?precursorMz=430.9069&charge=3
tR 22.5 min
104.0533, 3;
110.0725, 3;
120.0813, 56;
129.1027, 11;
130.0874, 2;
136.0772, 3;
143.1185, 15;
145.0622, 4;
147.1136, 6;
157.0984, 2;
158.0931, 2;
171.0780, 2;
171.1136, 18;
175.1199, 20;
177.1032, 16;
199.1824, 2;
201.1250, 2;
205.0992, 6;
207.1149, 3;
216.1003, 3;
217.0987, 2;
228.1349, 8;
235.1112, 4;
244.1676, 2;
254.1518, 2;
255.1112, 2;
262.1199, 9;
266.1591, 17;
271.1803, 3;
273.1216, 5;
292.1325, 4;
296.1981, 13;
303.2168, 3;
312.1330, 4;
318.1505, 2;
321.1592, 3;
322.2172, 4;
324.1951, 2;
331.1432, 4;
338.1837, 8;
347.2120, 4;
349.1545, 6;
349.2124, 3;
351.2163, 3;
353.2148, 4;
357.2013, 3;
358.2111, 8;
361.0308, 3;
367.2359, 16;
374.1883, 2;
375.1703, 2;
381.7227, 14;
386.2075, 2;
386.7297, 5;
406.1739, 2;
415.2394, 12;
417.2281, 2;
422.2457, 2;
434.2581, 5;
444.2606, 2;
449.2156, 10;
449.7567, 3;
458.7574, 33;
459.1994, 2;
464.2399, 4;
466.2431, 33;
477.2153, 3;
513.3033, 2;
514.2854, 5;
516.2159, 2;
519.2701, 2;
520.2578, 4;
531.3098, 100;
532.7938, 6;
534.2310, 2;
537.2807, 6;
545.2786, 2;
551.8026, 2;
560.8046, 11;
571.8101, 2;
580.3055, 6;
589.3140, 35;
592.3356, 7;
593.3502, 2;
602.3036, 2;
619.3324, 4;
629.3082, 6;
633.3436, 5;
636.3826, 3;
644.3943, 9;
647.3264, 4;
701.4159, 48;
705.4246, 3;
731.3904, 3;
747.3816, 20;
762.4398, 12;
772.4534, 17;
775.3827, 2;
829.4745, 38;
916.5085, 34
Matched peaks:
y1+ +R 175.12
y2+ +K 303.22
y3+ +M 434.26
y4+ +P 531.31
y4++ 266.16
y5+ +L 644.39
y6+ +G 701.42
y7+ +A 772.45
y7++ 386.73
y8+ +G 829.47
y8++ 415.24
y9+ +S 916.51
y9++ 458.76
y11++ +GF 560.80
y12++ +G 589.31
b2+ +LG 171.11
b3+ +G 228.13
y1-NH3+ 158.09
y3-NH3+ 417.23
y4-NH3+ 514.29
y9-H2O++ 449.76
y11-H2O++ 551.80
y12-H2O++ 580.31
b8-H2O+ 629.31
a2+ 143.12
int SG 145.06
int GF-CO 177.10
int GF 205.10
int FS-CO 207.11
int SGA 216.10
int FS-H2O 217.10
int FS 235.11
int GGF 262.12
int SGAG 273.12
int GFS 292.13
int GGFS 349.15
imm. M 104.05
imm. F 120.08
Candidates:
#1 LGGFSGAGLPMKR | 99%
PTMs: none | Molecular formula: C57H95N17O15S | Error: +5.8 ppm | Backbone bonds with an ion: 12 of 12 | Source protein: Methylated-DNA--protein-cysteine methyltransferase (DVU_0791, Q72DY8) | Protein positions: 134-146 | Taxon: Nitratidesulfovibrio vulgaris

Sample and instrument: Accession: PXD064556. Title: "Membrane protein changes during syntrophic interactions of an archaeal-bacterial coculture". The study covers Nitratidesulfovibrio vulgaris str. Hildenborough and Methanococcus maripaludis S2. Recorded for this sample: material: whole cells; medium: CCMA medium, anaerobic, 37 °C; time: stationary phase. Cleavage enzyme: trypsin. These are HCD spectra acquired on Orbitrap Exploris 480.